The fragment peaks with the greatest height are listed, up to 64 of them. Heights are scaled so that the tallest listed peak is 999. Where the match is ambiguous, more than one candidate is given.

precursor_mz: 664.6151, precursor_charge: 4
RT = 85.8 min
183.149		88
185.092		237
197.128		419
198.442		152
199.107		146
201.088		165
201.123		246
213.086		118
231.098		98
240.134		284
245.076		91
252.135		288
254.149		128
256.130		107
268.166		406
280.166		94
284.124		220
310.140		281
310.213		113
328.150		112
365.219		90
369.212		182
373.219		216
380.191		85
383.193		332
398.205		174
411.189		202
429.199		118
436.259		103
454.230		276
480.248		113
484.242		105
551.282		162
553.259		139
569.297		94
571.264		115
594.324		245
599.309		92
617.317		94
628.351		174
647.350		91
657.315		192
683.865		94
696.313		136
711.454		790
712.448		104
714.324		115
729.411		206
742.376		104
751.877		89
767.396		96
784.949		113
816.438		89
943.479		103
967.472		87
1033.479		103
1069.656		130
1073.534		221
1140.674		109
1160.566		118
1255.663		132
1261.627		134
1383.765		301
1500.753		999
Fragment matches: 373.219 is y3, 711.454 is y6, 1069.656 is y10, 1140.674 is y11, 628.351 is y12^2, 1383.765 is y13, 201.123 is b2, 683.865 is y13-17^2, 369.212 is b4-18, 617.317 is b6-18, 254.149 is int PGV, 454.230 is int PGVAE
Rank 1: LSSVTFPGVAEALQDASGTLPLKPTR
ID confidence: highly likely, 90%
Modifications: none
Monoisotopic mass: 2654.4279 Da
Precursor mass error: +1.3 ppm
Matched intensity: 24%
Cleavages seen: 7 of 25
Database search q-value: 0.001
Source protein: HAD-superfamily hydrolase (SMACR_05609, A0A8S8ZQK8)
Location: 135-160
Precursor neutral mass: 2654.431 Da
Order taken from the database: L1-S2, S3-L13, S17-L20, P21-K23, P24-R26

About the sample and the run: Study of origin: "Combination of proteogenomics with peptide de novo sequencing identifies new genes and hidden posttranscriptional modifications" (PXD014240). The sample originates from Sordaria macrospora. The digesting enzyme was trypsin.